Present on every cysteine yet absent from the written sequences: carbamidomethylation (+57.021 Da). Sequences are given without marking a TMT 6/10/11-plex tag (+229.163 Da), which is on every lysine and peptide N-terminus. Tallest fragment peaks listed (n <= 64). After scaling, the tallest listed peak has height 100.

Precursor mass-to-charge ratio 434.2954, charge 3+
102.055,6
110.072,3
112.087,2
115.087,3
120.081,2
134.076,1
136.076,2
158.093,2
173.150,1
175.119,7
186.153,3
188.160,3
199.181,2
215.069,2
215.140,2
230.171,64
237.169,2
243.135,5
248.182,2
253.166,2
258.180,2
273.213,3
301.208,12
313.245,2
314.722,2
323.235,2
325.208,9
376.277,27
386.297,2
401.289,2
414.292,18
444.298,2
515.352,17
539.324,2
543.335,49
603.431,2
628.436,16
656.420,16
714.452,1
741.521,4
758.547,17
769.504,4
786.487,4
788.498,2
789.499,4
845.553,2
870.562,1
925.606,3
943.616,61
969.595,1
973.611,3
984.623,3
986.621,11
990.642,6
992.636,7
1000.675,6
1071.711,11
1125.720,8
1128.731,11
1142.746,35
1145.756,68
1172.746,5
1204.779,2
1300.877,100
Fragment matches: 376.277: y1 | 323.235: y3++ | 758.547: y4 | 444.298: y5++ | 1000.675: y6 | 301.208: b1 | 414.292: b2 | 543.335: b3 | 656.420: b4 | 769.504: b5 | 925.606: b6 | 515.352: y2-NH3 | 258.180: y2-NH3++ | 628.436: y3-NH3 | 314.722: y3-NH3++ | 741.521: y4-NH3 | 870.562: y5-NH3 | 273.213: a1 | 386.297: a2 | 1300.877: precursor | 102.055: imm(E) | 112.087: imm(R-NH3) | 230.171: whole tag
Candidate sequences:
1. ALEILRK (medium)
2. AIELLRK (very low)
3. ALELLRK (very low)
I/L variants: identical fragment masses.

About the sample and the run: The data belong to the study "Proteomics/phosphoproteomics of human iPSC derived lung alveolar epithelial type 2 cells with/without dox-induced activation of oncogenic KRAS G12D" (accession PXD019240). Material from Homo sapiens was analysed. Sample conditions: strain: iPSC line with NKX2-1 GFP and SFTPC tdTomato reporters; material: iPSC-derived alveolar epithelial type 2 cells; genotype: doxycycline-inducible KRAS G12D in AAVS1; extract: whole proteome; tmt mix: doxycycline vs vehicle. The digesting enzyme was trypsin. Instrument | Q Exactive HF-X. Multiply charged fragments may be listed at their singly charged m/z, since the data were charge-deconvoluted.